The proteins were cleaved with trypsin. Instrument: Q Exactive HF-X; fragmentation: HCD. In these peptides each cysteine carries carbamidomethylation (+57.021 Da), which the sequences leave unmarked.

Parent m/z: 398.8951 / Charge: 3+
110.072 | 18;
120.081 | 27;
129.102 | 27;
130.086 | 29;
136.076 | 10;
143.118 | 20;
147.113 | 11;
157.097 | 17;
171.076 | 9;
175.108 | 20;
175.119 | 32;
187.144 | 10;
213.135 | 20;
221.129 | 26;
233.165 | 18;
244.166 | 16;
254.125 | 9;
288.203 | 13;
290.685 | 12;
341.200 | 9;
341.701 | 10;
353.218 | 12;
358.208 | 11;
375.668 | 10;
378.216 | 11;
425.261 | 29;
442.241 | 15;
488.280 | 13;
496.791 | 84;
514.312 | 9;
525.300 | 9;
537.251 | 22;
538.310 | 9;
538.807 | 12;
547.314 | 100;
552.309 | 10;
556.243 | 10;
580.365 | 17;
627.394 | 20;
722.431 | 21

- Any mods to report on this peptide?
  Modifications to report: none.

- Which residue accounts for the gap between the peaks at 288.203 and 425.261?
  Between the peaks lies a gap of 137.058, matching histidine (H), for which the residue mass is 137.059.

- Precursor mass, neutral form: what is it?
  From (m/z − 1.00728) × 3 we get 1193.663 Da.

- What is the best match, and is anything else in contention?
  TTNRPTVHLR
Estimated confidence: 99%

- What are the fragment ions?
  y1 = 175.119; y2 = 288.203; y3 = 425.261; y3(2+) = 213.135; y6 = 722.431; y8(2+) = 496.791; y9(2+) = 547.314; y8-NH3(2+) = 488.280; y9-H2O(2+) = 538.310; y9-NH3(2+) = 538.807; a2 = 175.108; immonium H = 110.072

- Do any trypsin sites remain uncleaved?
  No missed sites.

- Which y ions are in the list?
  y1, y2, y3, y6, y8 and y9.